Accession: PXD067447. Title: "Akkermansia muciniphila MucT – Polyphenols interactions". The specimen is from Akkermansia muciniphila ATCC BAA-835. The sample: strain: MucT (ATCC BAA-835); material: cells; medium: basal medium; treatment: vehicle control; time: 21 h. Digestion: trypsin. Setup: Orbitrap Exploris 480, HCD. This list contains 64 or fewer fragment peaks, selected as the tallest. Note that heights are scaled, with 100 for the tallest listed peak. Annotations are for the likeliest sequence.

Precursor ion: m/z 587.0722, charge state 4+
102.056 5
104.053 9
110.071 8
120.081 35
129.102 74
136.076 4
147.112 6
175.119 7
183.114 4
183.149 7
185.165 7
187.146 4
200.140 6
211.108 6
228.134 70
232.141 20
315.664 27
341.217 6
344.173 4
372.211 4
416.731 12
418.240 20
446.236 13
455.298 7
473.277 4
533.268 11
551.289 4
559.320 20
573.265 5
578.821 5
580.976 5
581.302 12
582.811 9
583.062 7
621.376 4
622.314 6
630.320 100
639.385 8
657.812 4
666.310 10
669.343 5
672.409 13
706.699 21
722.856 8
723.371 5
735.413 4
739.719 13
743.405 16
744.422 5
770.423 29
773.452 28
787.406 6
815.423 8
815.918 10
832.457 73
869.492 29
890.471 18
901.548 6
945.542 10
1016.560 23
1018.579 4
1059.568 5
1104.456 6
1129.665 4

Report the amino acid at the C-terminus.
Residue: arginine (R).

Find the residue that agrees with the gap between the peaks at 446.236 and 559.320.
Gap 113.084: leucine or isoleucine (L/I), residue mass 113.084.

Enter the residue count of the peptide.
21 amino acid residues.

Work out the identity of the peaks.
175.12: y1; 232.14: y2; 446.24: y4; 559.32: y5; 672.41: y6; 773.45: y7; 901.55: y8; 706.70: y19^3; 739.72: y20^3; 666.31: b12^2; 722.86: b13^2; 582.81: prec-17^4; 102.06: imm(E); 104.05: imm(M); 583.06: prec-17^4 13C

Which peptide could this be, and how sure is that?
KVISGRDMADEELKTLIVDGR - 90%

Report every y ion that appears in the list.
y1, y2, y4, y5, y6, y7, y8, y19 and y20.